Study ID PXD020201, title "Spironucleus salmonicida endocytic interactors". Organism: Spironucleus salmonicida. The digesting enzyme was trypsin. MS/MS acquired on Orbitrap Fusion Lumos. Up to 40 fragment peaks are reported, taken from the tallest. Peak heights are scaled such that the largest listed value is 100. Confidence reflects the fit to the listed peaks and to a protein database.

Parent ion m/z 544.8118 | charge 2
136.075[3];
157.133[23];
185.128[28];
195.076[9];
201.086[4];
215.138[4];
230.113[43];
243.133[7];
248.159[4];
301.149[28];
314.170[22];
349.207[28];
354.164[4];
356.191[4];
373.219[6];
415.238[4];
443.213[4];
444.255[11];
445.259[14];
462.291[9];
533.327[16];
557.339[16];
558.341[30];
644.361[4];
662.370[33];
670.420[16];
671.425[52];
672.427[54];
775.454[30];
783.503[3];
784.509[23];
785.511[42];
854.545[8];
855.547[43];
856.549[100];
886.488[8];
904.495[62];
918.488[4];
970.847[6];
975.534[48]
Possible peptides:
* IAELEAITTK	secure
Calculated mass: 1087.6125 Da; Intensity explained: 37%; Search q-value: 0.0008; Source protein: Uncharacterized protein (SS50377_12436, V6LS96); Position in protein: 99-108; Organism: Spironucleus salmonicida; Observed mass: 1087.609 Da; Residues whose order the peaks leave open: T9-K10
Fragment assignments:
904.495	y8+
975.534	y9+
662.370	y6+
775.454	y7+
349.207	y3+
185.128	b2+
157.133	a2+
314.170	b3+
533.327	y5+
462.291	y4+
886.488	y8-H2O+
248.159	y2+
443.213	int AELE
644.361	y6-H2O+